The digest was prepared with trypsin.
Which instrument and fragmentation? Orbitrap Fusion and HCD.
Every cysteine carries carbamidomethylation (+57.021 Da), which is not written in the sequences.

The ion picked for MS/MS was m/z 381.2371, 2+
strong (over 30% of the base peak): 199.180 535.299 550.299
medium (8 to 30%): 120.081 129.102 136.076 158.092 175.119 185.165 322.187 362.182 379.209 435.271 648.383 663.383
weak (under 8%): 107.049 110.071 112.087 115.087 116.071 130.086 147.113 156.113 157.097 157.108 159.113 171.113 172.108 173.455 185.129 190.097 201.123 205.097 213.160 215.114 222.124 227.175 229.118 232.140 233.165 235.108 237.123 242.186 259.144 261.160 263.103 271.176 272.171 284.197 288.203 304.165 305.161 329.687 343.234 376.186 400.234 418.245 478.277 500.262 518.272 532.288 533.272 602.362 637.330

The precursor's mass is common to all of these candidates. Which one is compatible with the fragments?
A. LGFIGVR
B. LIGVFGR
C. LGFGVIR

The answer is B, LIGVFGR. Matched ions (b and y): 3 for A, 8 for B and 4 for C.

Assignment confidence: 0.99
Fragment ions: 175.119 (y(1)), 232.140 (y(2)), 379.209 (y(3)), 478.277 (y(4)), 535.299 (y(5)), 648.383 (y(6)), 227.175 (b(2)), 284.197 (b(3)), 157.108 (y(1)-H2O), 158.092 (y(1)-NH3), 215.114 (y(2)-NH3), 362.182 (y(3)-NH3), 518.272 (y(5)-NH3), 199.180 (a(2)), 129.102 (internal-GV-CO), 157.097 (internal-GV), 171.113 (internal-IG), 205.097 (internal-FG), 304.165 (internal-GVF), 112.087 (Imm-R-NH3), 120.081 (Imm-F)
Probable co-eluting peptide: KLTYSDLFR, 3+, precursor 381.54. Ions: 242.186 (b(2)), 322.187 (y(2)), 343.234 (b(3)), 435.271 (y(3)), 550.299 (y(4)), 637.330 (y(5))